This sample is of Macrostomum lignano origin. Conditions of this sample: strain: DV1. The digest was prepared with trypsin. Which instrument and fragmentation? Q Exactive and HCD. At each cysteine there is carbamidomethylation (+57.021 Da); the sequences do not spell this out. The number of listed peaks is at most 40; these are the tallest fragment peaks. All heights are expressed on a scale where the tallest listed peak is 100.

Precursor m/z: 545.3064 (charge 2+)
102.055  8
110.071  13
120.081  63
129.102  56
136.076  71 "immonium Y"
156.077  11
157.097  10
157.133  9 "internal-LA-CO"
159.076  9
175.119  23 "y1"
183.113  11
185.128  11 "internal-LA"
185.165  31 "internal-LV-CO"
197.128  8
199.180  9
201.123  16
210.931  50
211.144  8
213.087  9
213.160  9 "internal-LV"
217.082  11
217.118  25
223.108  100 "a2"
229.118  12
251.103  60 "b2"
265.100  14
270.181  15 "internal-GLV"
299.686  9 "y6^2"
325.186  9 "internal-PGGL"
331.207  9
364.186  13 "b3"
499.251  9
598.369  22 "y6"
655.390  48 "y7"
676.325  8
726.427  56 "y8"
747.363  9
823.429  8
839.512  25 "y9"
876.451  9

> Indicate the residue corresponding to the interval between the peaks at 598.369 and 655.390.
The distance between the peaks is 57.021, which fits the residue mass of glycine (G), 57.021.

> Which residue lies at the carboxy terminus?
Arginine, R.

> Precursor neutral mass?
Subtract 1.00728 from the m/z and multiply the result by 2: 1088.598 Da.

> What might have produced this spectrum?
SYLAGPGGLVR
Match confidence: 99%

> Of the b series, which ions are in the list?
b2 and b3.

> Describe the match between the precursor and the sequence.
The calculated m/z is 545.3062, so the error is +0.4 ppm.

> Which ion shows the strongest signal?
For m/z 223.108, the assignment is a2: the first 2 residues (SY), charge 1+, minus CO.